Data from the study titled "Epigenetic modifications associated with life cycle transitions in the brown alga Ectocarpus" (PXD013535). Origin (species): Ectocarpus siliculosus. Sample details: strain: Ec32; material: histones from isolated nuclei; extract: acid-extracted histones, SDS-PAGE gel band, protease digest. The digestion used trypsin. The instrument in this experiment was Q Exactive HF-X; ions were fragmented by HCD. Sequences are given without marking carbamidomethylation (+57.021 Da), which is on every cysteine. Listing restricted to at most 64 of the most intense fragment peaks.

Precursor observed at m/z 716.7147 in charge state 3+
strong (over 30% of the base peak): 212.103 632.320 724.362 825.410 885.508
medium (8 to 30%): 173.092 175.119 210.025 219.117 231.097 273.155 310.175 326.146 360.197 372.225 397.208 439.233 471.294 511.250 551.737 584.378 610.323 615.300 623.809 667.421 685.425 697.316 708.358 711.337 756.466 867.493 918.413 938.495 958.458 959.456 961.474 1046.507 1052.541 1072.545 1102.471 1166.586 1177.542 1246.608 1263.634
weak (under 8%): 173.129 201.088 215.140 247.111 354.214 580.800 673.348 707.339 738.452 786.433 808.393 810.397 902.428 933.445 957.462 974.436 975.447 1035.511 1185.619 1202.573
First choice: SGKVVLTAEPNNLTNVNSYK 0.99
Modifications: none | Calculated monoisotopic mass: 2147.1222 Da | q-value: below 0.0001 | Taxon: Ectocarpus siliculosus | Observed mass: 2147.122 Da
Interpreted peaks: 173.092 (internal TA), 201.088 (internal AE), 212.103 (internal PN), 215.140 (internal LT), 273.155 (b(3)), 310.175 (y(2)), 326.146 (internal PNN), 354.214 (b(4)-H2O), 372.225 (b(4)), 397.208 (y(3)), 439.233 (internal PNNL), 471.294 (b(5)), 511.250 (y(4)), 584.378 (b(6)), 610.323 (y(5)), 623.809 (y(11)-NH3^2+), 632.320 (y(11)^2+), 667.421 (b(7)-H2O), 685.425 (b(7)), 707.339 (y(6)-NH3), 724.362 (y(6)), 738.452 (b(8)-H2O), 756.466 (b(8)), 808.393 (y(7)-NH3), 825.410 (y(7)), 867.493 (b(9)-H2O), 885.508 (b(9)), 938.495 (y(8)), 1035.511 (y(9)-NH3), 1052.541 (y(9)), 1166.586 (y(10)), 1246.608 (y(11)-NH3), 1263.634 (y(11))